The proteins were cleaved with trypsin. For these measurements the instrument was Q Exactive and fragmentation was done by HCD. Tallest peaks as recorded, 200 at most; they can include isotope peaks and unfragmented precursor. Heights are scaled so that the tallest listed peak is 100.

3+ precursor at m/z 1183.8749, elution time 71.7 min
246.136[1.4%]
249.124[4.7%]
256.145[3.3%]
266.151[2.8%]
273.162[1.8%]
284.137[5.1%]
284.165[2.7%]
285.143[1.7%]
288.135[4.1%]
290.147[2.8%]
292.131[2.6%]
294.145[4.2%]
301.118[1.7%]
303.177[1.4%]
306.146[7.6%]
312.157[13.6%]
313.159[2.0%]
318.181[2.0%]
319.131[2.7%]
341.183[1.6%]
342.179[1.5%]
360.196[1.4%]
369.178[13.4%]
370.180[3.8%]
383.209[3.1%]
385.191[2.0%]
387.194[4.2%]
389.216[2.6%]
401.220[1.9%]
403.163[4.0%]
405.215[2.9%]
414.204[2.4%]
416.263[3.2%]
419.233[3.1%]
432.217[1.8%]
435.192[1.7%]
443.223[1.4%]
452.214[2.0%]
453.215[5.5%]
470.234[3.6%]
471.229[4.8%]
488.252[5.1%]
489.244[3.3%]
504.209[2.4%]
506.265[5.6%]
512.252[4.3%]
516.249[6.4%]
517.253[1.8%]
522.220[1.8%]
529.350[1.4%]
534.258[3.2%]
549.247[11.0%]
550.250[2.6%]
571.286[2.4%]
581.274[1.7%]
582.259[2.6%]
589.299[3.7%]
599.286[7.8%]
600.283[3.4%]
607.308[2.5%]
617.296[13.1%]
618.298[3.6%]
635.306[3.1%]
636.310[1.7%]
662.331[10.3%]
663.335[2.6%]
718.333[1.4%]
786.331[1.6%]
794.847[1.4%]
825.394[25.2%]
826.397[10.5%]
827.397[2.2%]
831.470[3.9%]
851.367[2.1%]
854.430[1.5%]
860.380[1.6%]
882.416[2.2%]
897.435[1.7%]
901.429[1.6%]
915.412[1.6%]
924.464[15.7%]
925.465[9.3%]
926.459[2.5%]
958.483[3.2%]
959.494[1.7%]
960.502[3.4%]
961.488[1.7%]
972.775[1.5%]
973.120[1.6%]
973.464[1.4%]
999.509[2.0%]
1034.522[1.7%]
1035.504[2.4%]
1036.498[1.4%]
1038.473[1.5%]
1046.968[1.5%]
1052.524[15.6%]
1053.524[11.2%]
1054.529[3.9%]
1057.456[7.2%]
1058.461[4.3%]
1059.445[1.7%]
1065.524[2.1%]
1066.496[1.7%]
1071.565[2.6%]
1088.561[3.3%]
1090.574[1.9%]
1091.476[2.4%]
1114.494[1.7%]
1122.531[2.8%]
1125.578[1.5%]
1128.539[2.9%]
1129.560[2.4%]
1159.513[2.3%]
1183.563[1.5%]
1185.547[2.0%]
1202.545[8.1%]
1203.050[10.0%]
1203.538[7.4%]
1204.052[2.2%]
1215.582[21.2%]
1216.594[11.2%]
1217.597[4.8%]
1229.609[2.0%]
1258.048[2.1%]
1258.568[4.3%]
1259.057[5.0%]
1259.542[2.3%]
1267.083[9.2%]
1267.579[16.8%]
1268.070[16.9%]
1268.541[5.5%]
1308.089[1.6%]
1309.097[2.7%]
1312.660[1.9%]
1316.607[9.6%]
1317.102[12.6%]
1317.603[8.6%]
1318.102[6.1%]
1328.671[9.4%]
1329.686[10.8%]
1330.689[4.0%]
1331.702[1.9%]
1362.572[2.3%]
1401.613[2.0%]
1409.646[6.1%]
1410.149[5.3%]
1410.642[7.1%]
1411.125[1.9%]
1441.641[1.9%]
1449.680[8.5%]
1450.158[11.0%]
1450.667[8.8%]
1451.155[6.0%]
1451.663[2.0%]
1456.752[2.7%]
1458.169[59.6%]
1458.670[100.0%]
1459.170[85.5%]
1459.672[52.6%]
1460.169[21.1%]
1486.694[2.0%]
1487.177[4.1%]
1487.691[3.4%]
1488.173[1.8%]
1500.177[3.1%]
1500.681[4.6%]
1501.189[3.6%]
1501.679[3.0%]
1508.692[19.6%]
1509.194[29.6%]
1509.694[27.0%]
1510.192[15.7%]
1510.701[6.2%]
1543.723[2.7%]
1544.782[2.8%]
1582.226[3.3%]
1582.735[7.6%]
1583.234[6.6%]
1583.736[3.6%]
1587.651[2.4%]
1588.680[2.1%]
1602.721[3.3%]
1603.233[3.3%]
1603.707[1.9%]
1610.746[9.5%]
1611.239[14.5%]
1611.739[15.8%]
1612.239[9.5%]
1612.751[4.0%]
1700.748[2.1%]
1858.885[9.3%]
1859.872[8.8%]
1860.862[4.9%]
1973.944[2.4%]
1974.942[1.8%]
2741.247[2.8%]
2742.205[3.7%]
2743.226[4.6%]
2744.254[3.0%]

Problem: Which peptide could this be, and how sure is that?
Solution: ESIGFTPWVEC[Carbamidomethyl]NRDGSGNSQLYQVYLC[Carbamidomethyl]VDR
ID confidence: 0.99

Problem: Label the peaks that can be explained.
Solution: 249.124 internal FT | 288.135 internal GFT-H2O | 290.147 y2 | 292.131 internal YQ | 306.146 internal GFT | 312.157 b3-H2O | 313.159 b3-H2O isotope | 318.181 internal IGF | 369.178 b4-H2O | 370.180 b4-H2O isotope | 383.209 internal PWV | 385.191 internal TPW | 389.216 y3 | 405.215 internal QLY | 419.233 internal IGFT | 506.265 a5 | 512.252 internal PWVE | 516.249 b5-H2O | 517.253 b5-H2O isotope | 534.258 b5 | 549.247 y4 | 550.250 y4 isotope | 599.286 y9-H2O^2+ | 607.308 a6 | 617.296 b6-H2O | 618.298 b6-H2O isotope | 635.306 b6 | 636.310 b6 isotope | 662.331 y5 | 663.335 y5 isotope | 786.331 internal PWVEC[Carbamidomethyl]N | 825.394 y6 | 826.397 y6 isotope | 827.397 y6 2nd isotope | 901.429 y15^2+ | 924.464 y7 | 925.465 y7 isotope | 1034.522 y8-H2O | 1035.504 y8-NH3 | 1052.524 y8 | 1053.524 y8 isotope | 1054.529 y8 2nd isotope | 1122.531 y19^2+ | 1128.539 b10-H2O | 1159.513 b21-NH3^2+ | 1202.545 y20^2+ | 1203.050 y20^2+ isotope | 1215.582 y9 | 1216.594 y9 isotope | 1217.597 y9 2nd isotope | 1308.089 y22-NH3^2+ | 1316.607 y22^2+ | 1317.102 y22^2+ isotope | 1317.603 y22^2+ 2nd isotope | 1318.102 y22^2+ 3rd isotope | 1328.671 y10 | 1409.646 y23^2+ | 1410.149 y23^2+ isotope | 1410.642 y23^2+ 2nd isotope | 1458.169 y24^2+ | 1458.670 y24^2+ isotope | 1459.170 y24^2+ 2nd isotope | 1459.672 y24^2+ 3rd isotope | 1500.177 y25-NH3^2+ | 1500.681 y25-NH3^2+ isotope | 1501.189 y25-NH3^2+ 2nd isotope | 1501.679 y25-NH3^2+ 3rd isotope | 1508.692 y25^2+ | 1509.194 y25^2+ isotope | 1509.694 y25^2+ 2nd isotope | 1510.192 y25^2+ 3rd isotope | 1582.226 y26^2+ | 1582.735 y26^2+ isotope | 1583.234 y26^2+ 2nd isotope | 1583.736 y26^2+ 3rd isotope | 1610.746 y27^2+ | 1611.239 y27^2+ isotope | 1611.739 y27^2+ 2nd isotope | 1612.239 y27^2+ 3rd isotope | 1858.885 y16

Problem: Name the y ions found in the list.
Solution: y2, y3, y4, y5, y6, y7, y8, y9, y10, y15, y16, y19, y20, y22, y23, y24, y25, y26 and y27.

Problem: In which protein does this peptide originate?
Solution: Ribonuclease 1 (RNS1, P42813, Arabidopsis thaliana), residues 176 to 205; the same sequence is also encoded elsewhere (other genes: 3).